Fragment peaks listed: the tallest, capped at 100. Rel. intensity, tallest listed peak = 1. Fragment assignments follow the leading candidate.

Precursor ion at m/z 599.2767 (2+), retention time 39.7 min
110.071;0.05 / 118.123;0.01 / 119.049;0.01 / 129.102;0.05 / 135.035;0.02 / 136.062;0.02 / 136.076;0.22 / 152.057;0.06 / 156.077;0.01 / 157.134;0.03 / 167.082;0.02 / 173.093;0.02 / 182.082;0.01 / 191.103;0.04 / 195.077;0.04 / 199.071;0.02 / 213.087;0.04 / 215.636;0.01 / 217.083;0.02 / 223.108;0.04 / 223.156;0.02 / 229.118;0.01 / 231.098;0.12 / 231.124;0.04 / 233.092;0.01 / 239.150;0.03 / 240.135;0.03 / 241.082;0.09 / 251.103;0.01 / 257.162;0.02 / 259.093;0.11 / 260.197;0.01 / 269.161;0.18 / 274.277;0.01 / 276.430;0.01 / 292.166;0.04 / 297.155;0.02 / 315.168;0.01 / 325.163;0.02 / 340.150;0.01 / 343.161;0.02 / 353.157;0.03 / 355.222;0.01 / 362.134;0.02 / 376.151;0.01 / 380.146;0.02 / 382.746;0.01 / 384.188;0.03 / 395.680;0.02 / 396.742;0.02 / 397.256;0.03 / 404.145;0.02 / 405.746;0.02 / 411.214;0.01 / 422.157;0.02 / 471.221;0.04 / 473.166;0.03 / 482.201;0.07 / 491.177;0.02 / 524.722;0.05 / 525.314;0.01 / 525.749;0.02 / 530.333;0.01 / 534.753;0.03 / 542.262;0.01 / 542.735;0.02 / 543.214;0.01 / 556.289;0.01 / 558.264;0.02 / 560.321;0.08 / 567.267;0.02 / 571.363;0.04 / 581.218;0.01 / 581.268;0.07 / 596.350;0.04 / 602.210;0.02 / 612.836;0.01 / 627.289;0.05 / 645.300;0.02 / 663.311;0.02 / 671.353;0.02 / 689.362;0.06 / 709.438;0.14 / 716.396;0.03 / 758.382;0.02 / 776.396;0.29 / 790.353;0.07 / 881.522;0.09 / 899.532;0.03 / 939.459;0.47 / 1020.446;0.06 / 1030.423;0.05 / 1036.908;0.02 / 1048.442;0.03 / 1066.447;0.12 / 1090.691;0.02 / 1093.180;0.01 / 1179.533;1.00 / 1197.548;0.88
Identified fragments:
  269.161 y2+ +HI
  397.256 y3+ +K
  560.321 y4+ +Y
  689.362 y5+ +E
  776.396 y6+ +S
  939.459 y7+ +Y
  534.753 y8++ +E
  259.093 b2+ +EE
  422.157 b3+ +Y
  1066.447 b8+
  671.353 y5-H2O+
  758.382 y6-H2O+
  525.749 y8-H2O++
  241.082 b2-H2O+
  404.145 b3-H2O+
  491.177 b4-H2O+
  1048.442 b8-H2O+
  524.722 b8-H2O++
  231.098 a2+
  1197.548 prec+
  362.134 int EYS-H2O
  380.146 int EYS
  543.214 int YSEY
  558.264 int EYKH
  110.071 imm H
  136.076 imm Y
Match: EEYSEYKHI
P(correct): 0.99
Alternatives: nothing close
Molecular formula: C54H76N12O19
Error: +3.2 ppm
Explained intensity: 50%
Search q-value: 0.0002
Source protein: Protein FAM13A (FAM13A, O94988)
Position in protein: 994-1002
Taxon: Homo sapiens
Residues the ladder does not order: none

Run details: Biological source: Homo sapiens. Experimental condition: material: primary tumor tissue (large intestine); clinical group: mucinous adenocarcinoma; extract: HLA class I peptides (W6/32 immunoprecipitation). Data were acquired on peptides that had not been treated with a protease. Run on Orbitrap Ascend.